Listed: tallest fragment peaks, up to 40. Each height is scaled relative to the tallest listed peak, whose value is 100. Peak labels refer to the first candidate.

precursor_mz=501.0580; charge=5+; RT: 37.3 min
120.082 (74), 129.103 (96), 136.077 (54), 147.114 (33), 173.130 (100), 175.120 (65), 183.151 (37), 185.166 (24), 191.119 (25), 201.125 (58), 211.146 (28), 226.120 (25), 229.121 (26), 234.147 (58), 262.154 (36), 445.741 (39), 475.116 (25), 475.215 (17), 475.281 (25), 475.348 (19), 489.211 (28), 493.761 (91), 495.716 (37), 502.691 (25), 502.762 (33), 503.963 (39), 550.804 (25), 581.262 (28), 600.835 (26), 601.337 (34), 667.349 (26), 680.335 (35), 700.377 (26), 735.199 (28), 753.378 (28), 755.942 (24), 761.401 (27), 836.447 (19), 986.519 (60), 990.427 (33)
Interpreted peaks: 120.082 imm F; 129.103 y1-H2O; 147.114 y1; 226.120 int. PGA; 234.147 y2; 493.761 y8²⁺; 495.716 b10²⁺; 753.378 int. PQHKFD; 761.401 y6; 986.519 y8; 990.427 b10
Leading candidate: M(ox)KPGATGESDLAEVLPQHKFDSK (0.60)
Neutral mass: 2500.254 Da

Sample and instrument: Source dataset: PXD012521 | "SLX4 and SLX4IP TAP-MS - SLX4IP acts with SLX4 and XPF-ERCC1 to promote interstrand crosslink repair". The sample is from Homo sapiens. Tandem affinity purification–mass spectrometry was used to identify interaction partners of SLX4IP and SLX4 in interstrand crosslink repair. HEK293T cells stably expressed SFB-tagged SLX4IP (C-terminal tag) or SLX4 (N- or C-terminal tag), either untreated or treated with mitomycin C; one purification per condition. Experimental condition: strain: HEK293T; material: cells; treatment: mitomycin C; dose: 100 ng/ml; time: 24 h; extract: tandem affinity purification (streptavidin and S-protein beads). The digestion used trypsin. These are HCD spectra acquired on Q Exactive.